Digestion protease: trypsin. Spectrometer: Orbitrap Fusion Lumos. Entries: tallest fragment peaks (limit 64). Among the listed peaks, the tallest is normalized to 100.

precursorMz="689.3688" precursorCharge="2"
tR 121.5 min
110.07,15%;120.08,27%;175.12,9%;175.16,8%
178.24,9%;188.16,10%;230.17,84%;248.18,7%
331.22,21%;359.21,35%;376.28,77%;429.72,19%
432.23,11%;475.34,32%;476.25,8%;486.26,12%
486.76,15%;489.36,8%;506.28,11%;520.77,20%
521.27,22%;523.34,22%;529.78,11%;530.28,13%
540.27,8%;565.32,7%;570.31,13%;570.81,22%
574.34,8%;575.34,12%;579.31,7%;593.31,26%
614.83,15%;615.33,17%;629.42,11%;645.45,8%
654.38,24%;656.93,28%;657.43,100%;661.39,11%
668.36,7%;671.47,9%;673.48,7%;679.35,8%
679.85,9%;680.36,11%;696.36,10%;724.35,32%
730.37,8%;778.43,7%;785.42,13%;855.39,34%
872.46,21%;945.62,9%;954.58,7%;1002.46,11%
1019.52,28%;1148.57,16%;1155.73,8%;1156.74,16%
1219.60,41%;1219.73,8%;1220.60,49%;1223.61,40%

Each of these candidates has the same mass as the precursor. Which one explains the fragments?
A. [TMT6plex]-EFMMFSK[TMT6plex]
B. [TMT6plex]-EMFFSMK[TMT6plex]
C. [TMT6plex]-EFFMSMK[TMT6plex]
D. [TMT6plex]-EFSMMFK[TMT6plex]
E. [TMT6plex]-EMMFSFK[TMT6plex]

D
How many b and y ions match? 6 for A, 4 for B, 6 for C, 12 for D and 6 for E.

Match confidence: secure
Fragment ions: 230.17 [tag ion], 376.28 [y1], 359.21 [b1], 855.39 [b5], 724.35 [b4], 1019.52 [y6], 120.08 [imm. F], 593.31 [b3], 654.38 [y3], 523.34 [y2], 331.22 [a1], 872.46 [y5], 785.42 [y4], 1002.46 [b6], 506.28 [b2], 680.36 [parent-H2O(2+)], 696.36 [a4], 565.32 [a3]